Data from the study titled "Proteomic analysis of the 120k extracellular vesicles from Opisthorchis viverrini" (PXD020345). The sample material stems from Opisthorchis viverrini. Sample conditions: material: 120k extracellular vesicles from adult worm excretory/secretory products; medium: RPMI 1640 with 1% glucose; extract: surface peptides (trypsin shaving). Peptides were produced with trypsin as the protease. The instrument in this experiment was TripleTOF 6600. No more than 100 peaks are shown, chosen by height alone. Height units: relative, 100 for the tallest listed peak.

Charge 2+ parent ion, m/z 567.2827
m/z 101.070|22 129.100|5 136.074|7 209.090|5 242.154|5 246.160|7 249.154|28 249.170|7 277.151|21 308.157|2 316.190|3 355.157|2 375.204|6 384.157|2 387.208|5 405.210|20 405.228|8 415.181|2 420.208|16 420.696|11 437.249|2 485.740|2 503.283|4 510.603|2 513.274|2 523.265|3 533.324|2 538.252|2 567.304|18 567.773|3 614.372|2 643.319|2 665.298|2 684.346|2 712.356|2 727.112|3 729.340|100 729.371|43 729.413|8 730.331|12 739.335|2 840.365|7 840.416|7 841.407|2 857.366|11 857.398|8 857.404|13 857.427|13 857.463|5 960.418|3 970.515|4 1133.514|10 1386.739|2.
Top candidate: YLQPEQEAR
Match probability: 0.95
Chemical formula: C49H76N14O17
Theoretical neutral mass: 1132.5513 Da
Precursor error: -0.4 ppm
Matched intensity: 55%
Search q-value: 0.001
From protein: Fructose-bisphosphate aldolase (T265_07976, A0A074ZFC7)
Location: 6-14
Taxon: Opisthorchis viverrini
Measured neutral mass: 1132.551 Da
Fragment ions: imm. Q (101.070) | imm. Y (136.074) | y2 (246.160) | a2 (249.154) | b2 (277.151) | int(QPE) (355.157) | y3 (375.204) | b3-18 (387.208) | b3 (405.210) | y7-18(2+) (420.208) | y7-17(2+) (420.696) | y8(2+) (485.740) | y6 (729.340) | y7-17 (840.365) | y7 (857.404) | y8 (970.515)